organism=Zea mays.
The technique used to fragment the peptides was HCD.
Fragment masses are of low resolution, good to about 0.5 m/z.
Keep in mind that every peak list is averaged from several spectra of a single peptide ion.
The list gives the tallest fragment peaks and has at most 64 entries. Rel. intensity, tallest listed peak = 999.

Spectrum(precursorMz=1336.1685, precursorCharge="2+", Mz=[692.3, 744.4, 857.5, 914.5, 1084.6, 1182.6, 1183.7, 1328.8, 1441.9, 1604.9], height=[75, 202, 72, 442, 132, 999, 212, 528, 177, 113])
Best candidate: SGYANQANNM(+15.99)YLFPGIGLGALLSGAR
Estimated confidence: highly likely, 90%
Competing matches: none close
Molecular formula: C118H183N33O36S
Matched intensity: 93%
Bond coverage: 9 of 25
Residues the ladder does not order: S1-Y3, A4-A7, N8-M10, F13-P14, G15-I16, G19-R26
Peak identities: [(692.3, "b7"), (744.4, "y8"), (857.5, "y9"), (914.5, "y10"), (1084.6, "y12"), (1182.6, "y23++"), (1328.8, "y14"), (1441.9, "y15"), (1604.9, "y16")]